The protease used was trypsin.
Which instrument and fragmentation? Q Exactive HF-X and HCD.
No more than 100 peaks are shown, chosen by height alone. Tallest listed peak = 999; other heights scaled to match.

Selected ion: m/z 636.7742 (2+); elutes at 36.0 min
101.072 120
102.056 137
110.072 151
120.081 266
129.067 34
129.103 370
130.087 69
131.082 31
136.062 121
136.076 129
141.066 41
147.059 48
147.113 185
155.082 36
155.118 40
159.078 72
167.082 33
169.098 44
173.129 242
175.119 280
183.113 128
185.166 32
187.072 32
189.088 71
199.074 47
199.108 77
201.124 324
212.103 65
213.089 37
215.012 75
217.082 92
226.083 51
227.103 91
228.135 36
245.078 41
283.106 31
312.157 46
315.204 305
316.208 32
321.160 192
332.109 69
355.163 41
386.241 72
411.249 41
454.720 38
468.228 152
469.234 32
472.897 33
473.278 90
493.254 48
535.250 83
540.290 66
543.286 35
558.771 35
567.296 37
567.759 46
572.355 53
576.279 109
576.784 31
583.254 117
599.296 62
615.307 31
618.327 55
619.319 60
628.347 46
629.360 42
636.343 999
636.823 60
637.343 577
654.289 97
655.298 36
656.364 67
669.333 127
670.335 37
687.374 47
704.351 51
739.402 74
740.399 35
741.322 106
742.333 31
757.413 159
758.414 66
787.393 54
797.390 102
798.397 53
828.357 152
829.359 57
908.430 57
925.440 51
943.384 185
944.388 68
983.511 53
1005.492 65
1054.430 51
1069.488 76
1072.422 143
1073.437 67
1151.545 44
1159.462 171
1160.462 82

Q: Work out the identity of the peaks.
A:
ion	m/z
y1	147.113
y2	321.160
y3	468.228
y4	583.254
y5	654.289
y6	741.322
y7	828.357
y8	943.384
y9	1072.422
y10	1159.462
b2	201.124
y1-H2O	129.103
y1-NH3	130.087
b2-H2O	183.113
b3-H2O	312.157
a2	173.129
internal-SED	332.109
imm(E)	102.056
imm(F)	120.081
y3 13C	469.234
y5 13C	655.298
y6 13C	742.333
y7 13C	829.359
y8 13C	944.388
y10 13C	1160.462

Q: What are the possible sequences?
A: LSEDSSADFC(pam)K
How sure: high, 90%

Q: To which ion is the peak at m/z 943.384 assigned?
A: The peak at m/z 943.384 comes from y8, that is, the last 8 residues (DSSADFCK), charge 1+.

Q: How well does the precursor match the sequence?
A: Computed m/z 636.7743, giving -0.1 ppm error.